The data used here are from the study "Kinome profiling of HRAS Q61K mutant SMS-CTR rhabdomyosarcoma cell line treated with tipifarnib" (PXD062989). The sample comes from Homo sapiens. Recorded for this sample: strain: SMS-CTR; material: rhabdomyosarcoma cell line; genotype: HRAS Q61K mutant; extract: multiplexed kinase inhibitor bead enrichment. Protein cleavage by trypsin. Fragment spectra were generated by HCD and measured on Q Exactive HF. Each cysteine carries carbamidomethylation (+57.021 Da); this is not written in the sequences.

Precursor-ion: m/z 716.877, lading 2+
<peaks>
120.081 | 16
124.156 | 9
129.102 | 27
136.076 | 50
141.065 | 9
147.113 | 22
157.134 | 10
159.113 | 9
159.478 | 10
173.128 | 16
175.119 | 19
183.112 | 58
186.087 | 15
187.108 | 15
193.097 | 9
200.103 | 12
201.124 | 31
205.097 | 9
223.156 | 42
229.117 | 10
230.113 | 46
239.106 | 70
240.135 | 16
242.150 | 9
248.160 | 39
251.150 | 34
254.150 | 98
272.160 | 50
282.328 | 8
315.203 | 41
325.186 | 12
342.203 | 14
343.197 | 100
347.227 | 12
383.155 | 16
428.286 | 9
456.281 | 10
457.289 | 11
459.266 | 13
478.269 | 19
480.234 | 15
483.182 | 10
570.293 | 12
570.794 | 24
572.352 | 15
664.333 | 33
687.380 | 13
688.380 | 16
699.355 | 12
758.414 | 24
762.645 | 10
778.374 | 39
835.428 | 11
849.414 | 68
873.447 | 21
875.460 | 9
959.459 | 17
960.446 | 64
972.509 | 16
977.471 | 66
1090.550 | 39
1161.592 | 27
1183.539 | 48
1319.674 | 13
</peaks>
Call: ISAAIQANGEMVTK, 99%
Molecular formula: C60H105N17O21S | Calculated monoisotopic mass: 1431.7392 Da | Matched intensity: 60% | Bonds covered: 11 of 13 | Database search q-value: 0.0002 | Protein match: Exportin-1 (XPO1, O14980) | Protein's organism: Homo sapiens | Neutral mass: 1431.739 Da | Order taken from the database: I1-S2, G9-E10
Peak assignments: y1-H2O = 129.102; y1 = 147.113; a2 = 173.128; b2-H2O = 183.112; internal-AN = 186.087; internal-QA = 200.103; b2 = 201.124; internal-SAA = 230.113; internal-IQ = 242.150; y2 = 248.160; b3-H2O = 254.150; b3 = 272.160; a4 = 315.203; b4-H2O = 325.186; b4 = 343.197; y3 = 347.227; a5 = 428.286; b5 = 456.281; y4 = 478.269; y9-H2O++ = 480.234; y6 = 664.333; y7 = 778.374; y8 = 849.414; y9-H2O = 959.459; y9-NH3 = 960.446; y9 = 977.471; y10 = 1090.550; y11 = 1161.592